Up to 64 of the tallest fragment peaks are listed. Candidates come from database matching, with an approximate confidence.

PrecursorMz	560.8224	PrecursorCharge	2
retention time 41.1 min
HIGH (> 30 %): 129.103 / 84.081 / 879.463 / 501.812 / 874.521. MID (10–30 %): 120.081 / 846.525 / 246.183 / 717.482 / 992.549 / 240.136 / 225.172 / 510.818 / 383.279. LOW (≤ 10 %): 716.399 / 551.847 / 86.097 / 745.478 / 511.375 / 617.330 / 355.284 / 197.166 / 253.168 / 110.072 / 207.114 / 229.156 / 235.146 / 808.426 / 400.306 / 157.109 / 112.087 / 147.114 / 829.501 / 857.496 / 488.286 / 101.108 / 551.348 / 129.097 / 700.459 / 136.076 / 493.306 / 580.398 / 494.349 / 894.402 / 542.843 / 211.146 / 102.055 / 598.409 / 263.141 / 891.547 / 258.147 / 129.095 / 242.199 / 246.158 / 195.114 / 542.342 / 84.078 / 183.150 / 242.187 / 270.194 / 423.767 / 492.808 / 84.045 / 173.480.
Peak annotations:
mz,ion
246.158,y2
488.286,y4
617.330,y5
716.399,y6
879.463,y7
992.549,y8
242.187,b2
101.108,a1
84.045,immonium E-H2O
84.081,immonium K-NH3
86.097,immonium L/I
102.055,immonium E
112.087,immonium R-NH3
136.076,immonium Y
Putative peptide: KIYVEIERA [secure]
Formula: C51H85N13O15; Precursor error: +1.3 ppm; Matched intensity: 28%; Backbone bonds with an ion: 6 of 8; Residues the ladder does not order: I6-E7, R8-A9
Likely also present: RLIKSFEKV (2+, m/z 560.35): y2 246.183, b2 270.194, b3 383.279, b4 511.375, b5 598.409, b6 745.478, b7 874.521

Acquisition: Sample from Homo sapiens. The analysis was done without digesting the sample with a protease. Note that the data were acquired on Orbitrap Fusion with HCD fragmentation.